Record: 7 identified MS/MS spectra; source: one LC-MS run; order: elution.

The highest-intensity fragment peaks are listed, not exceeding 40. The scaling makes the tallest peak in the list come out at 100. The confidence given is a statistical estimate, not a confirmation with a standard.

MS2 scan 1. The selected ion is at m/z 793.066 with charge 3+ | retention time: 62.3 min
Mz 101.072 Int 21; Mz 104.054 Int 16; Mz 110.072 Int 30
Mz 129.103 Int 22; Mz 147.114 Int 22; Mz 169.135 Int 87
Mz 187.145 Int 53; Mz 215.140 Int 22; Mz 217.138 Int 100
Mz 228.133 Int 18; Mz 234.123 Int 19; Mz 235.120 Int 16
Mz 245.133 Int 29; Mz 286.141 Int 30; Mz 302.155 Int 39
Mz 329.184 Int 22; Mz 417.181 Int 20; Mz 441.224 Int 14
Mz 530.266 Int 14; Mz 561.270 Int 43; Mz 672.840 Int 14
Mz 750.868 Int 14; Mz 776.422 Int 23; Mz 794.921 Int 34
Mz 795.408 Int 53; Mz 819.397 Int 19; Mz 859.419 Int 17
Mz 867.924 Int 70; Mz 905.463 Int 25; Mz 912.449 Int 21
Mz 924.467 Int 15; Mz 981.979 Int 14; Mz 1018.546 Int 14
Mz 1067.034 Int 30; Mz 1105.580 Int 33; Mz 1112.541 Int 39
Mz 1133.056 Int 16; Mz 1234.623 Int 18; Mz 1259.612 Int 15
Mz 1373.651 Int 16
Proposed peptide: IMGLDLPHGGHLSHGYQTNTTK 90%
Modifications: none
Chemical formula: C103H161N31O32S
Bonds covered: 9 of 21
Protein: Serine hydroxymethyltransferase (SHM1, A0A1D8PRB3)
Species: Candida albicans
Precursor neutral mass: 2376.176 Da
Order taken from the database: I1-M2, G9-H14, G15-T21
Fragment ions: a2 (217.138) | y16++ (867.924) | b3 (302.155) | imm H (110.072) | y20++ (1067.034) | int. GLD (286.141) | b2 (245.133) | y1 (147.114) | y1-H2O (129.103) | y8 (912.449) | imm Q (101.072) | int. MGLD (417.181) | y15++ (819.397) | y16-NH3++ (859.419) | imm M (104.054) | y17++ (924.467) | y18++ (981.979) | b5 (530.266) | y14++ (750.868)

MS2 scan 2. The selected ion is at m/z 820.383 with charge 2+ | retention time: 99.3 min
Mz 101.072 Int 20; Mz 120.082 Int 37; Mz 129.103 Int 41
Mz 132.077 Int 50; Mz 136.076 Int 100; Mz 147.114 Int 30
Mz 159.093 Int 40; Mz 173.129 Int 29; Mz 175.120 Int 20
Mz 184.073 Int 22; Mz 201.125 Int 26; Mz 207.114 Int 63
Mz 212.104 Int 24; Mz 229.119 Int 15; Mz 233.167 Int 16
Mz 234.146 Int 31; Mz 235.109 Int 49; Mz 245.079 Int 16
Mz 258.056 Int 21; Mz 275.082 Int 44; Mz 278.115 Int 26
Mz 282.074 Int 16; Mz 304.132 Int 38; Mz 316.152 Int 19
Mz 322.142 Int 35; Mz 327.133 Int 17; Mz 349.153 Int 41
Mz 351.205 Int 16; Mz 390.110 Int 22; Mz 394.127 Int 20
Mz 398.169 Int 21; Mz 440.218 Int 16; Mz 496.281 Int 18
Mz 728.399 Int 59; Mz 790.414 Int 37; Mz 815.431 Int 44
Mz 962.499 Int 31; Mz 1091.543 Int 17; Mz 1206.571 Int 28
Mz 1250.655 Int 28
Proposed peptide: NC[+57.0215]DPNADLMLYVSK 90%
Modifications: carbamidomethylation on C2
Chemical formula: C69H110N18O24S2
Bonds covered: 5 of 13
Protein: Elongation factor 2 (EFT2, Q5A0M4)
Species: Candida albicans
Precursor neutral mass: 1638.751 Da
Order taken from the database: N1-C2, P4-L10, Y11-V12
Fragment ions: imm Y (136.076) | b2 (275.082) | y1-H2O (129.103) | y2 (234.146) | y1 (147.114) | y11 (1250.655) | b3 (390.110) | int. DPNA (398.169) | b2-NH3 (258.056) | y4 (496.281) | int. DPN (327.133)
Probable co-eluting peptide: AYSLDEFSPENQLK, 2+, precursor 820.90. Ions: b2 (235.109) | b3 (322.142) | y6 (728.399) | y7 (815.431) | y8 (962.499) | y9 (1091.543) | y10 (1206.571)

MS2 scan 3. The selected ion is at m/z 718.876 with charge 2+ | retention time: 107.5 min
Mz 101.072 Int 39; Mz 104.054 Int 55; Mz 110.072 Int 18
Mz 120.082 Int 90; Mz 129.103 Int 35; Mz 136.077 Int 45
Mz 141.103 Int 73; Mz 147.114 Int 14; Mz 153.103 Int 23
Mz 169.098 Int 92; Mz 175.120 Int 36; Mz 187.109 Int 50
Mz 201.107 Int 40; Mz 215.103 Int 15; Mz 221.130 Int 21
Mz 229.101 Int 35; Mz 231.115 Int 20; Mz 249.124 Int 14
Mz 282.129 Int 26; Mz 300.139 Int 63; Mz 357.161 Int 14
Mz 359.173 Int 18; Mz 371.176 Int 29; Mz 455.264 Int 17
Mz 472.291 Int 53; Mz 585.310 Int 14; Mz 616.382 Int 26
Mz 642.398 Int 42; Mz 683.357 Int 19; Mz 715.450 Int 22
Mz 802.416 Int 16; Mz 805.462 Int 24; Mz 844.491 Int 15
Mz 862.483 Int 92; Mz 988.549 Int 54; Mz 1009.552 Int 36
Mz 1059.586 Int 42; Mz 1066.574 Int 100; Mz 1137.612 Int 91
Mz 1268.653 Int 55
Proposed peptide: APMAGFGYGLPISR 99%
Modifications: none
Chemical formula: C66H101N17O17S
Bonds covered: 10 of 13
Protein: Protein-serine/threonine kinase (PDK2, A0A1D8PTU9)
Species: Candida albicans
Precursor neutral mass: 1435.737 Da
Order taken from the database: G9-L10, P11-S13
Fragment ions: y10 (1066.574) | b2 (169.098) | y8 (862.483) | y11 (1137.612) | imm F (120.082) | a2 (141.103) | b3 (300.139) | imm M (104.054) | y12 (1268.653) | y4 (472.291) | imm Y (136.077) | y6 (642.398) | int. PM-CO (201.107) | y9 (1009.552) | y1 (175.120) | int. PM (229.101) | b4 (371.176) | b3-H2O (282.129) | y7 (805.462) | y13++ (683.357) | y4-NH3 (455.264) | int. PMAG (357.161)

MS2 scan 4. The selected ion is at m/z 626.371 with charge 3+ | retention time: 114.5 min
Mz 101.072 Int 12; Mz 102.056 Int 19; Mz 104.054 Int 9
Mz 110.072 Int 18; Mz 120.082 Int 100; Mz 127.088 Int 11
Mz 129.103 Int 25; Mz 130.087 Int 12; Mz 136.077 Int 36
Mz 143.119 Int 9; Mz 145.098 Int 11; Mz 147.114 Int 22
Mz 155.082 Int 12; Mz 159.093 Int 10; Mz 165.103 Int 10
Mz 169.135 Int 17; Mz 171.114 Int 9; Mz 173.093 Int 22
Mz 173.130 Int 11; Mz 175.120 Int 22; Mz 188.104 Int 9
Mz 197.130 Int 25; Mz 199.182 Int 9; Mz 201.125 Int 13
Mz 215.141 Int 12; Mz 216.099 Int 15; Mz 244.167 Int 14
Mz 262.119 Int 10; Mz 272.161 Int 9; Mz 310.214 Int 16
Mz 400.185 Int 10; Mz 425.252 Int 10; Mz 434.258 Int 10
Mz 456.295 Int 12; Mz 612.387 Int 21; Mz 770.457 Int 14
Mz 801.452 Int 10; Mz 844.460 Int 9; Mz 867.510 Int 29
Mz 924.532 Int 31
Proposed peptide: NTTTPVILIGPGTGVAPLR 90%
Modifications: none
Chemical formula: C84H145N23O25
Bonds covered: 7 of 18
Protein: NADPH--cytochrome P450 reductase (NCP1, A0A1D8PLR7)
Species: Candida albicans
Precursor neutral mass: 1876.091 Da
Order taken from the database: N1-T2, T3-I9, G12-T13, G14-V15, A16-L18
Fragment ions: y10 (924.532) | y9 (867.510) | y1 (175.120) | y6 (612.387) | int. PVI (310.214) | b2 (216.099) | y8 (770.457) | y4 (456.295) | y9-H2O++ (425.252) | b4-H2O (400.185) | y9++ (434.258) | a2 (188.104)

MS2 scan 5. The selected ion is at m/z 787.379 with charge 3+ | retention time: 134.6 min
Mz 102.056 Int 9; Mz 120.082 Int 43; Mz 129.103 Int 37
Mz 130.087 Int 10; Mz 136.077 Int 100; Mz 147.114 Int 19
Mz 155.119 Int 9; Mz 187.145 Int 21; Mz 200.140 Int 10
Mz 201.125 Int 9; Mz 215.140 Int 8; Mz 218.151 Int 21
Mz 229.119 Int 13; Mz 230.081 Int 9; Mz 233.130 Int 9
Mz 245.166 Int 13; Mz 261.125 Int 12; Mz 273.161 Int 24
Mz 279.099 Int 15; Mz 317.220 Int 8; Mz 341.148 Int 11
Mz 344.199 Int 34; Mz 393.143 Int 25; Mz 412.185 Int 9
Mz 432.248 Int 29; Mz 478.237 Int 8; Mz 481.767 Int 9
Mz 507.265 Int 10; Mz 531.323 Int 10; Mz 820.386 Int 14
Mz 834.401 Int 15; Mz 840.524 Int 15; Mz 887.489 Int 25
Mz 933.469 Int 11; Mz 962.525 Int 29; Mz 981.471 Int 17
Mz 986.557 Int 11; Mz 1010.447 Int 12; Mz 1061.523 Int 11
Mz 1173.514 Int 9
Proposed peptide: YDNLPENAFYM[+15.9949]VGGIEDVVAK 90%
Modifications: oxidation on M11
Chemical formula: C106H158N24O35S
Bonds covered: 7 of 20
Protein: ATP synthase subunit beta (ATP2, A0A1D8PKZ9)
Species: Candida albicans
Precursor neutral mass: 2359.115 Da
Order taken from the database: Y1-D2, L4-M11, G13-V18
Fragment ions: imm Y (136.077) | imm F (120.082) | y1-H2O (129.103) | y9 (887.489) | b3 (393.143) | y2 (218.151) | y1 (147.114) | b2 (279.099) | int. PEN (341.148) | y10 (986.557) | y2-H2O (200.140) | y1-NH3 (130.087) | y2-NH3 (201.125) | imm E (102.056) | int. PENA (412.185) | y3 (317.220)

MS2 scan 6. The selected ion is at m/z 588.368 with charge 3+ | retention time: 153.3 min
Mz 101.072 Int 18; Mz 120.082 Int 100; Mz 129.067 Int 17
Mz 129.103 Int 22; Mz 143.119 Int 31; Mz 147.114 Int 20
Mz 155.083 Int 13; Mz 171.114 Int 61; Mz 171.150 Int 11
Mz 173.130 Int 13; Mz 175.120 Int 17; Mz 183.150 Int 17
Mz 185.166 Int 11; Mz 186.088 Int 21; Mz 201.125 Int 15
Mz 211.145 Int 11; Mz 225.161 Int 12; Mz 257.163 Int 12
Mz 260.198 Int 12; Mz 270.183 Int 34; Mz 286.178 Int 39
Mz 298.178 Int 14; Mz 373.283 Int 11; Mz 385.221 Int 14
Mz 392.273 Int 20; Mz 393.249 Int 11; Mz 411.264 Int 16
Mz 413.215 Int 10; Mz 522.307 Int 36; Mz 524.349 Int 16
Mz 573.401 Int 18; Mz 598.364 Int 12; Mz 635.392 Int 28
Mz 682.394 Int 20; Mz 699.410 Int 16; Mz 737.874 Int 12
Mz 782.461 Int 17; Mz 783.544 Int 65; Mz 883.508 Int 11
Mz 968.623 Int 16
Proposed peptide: VAVLGAGGGIGQPLSLLLK 99%
Modifications: none
Chemical formula: C81H143N21O22
Bonds covered: 9 of 18
Protein: Malate dehydrogenase (MDH1-1, Q5AMP4)
Species: Candida albicans
Precursor neutral mass: 1762.082 Da
Order taken from the database: V1-A2, L4-G9, G11-Q12, P13-L14, S15-L16
Fragment ions: y7 (783.544) | b2 (171.114) | b3 (270.183) | a2 (143.119) | y1-H2O (129.103) | int. GAG (186.088) | b9 (682.394) | y1 (147.114) | y7++ (392.273) | y5 (573.401) | imm Q (101.072) | int. PLSL (411.264) | y9 (968.623) | int. PLSLL (524.349) | int. PLS (298.178) | y2 (260.198) | y3 (373.283)
Probable co-eluting peptide: KQEVITPSTFLSLFR, 3+, precursor 589.34. Ions: y1 (175.120) | b2 (257.163) | y4 (522.307) | b5 (598.364) | y5 (635.392) | b6 (699.410) | y6 (782.461) | y7 (883.508)

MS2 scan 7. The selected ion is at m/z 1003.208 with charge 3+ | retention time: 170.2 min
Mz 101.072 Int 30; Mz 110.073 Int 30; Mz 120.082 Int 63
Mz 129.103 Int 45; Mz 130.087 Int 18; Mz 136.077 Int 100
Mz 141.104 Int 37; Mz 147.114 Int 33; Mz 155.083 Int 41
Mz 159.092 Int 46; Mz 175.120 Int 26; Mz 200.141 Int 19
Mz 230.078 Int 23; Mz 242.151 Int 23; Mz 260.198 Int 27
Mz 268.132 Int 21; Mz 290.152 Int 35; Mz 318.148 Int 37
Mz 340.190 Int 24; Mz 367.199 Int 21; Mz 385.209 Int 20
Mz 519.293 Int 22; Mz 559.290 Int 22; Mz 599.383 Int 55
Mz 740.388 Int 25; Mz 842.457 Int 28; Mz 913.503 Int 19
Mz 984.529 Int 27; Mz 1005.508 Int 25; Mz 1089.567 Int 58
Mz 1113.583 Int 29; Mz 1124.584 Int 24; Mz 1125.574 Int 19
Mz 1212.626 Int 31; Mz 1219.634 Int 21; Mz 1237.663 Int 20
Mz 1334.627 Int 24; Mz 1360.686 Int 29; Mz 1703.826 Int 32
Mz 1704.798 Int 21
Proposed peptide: SPTVPDLSLVDLPGYIQVEAADQPIELK 90%
Modifications: none
Chemical formula: C136H219N31O45
Bonds covered: 11 of 27
Protein: dynamin GTPase (MGM1, Q5AFB7)
Species: Candida albicans
Precursor neutral mass: 3006.602 Da
Order taken from the database: S1-V4, P5-D11, P13-Q17, D22-Q23, P24-E26
Fragment ions: imm Y (136.077) | y5 (599.383) | y1-H2O (129.103) | int. PGY (318.148) | y1 (147.114) | y11 (1212.626) | imm Q (101.072) | y10 (1113.583) | y7 (842.457) | y9 (984.529) | y2 (260.198) | int. PIE (340.190) | b11 (1124.584) | int. PGYIQ (559.290) | b4-H2O (367.199) | b3-H2O (268.132) | b4 (385.209) | b12 (1237.663) | y8 (913.503) | y1-NH3 (130.087)

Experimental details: Sample origin: Candida albicans. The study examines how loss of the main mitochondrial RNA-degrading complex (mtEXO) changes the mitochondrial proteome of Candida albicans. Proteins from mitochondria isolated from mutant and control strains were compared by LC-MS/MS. Recorded for this sample: material: isolated mitochondria; extract: FASP trypsin digest. Digestion enzyme: trypsin. For these measurements the instrument was LTQ Orbitrap Elite and fragmentation was done by HCD.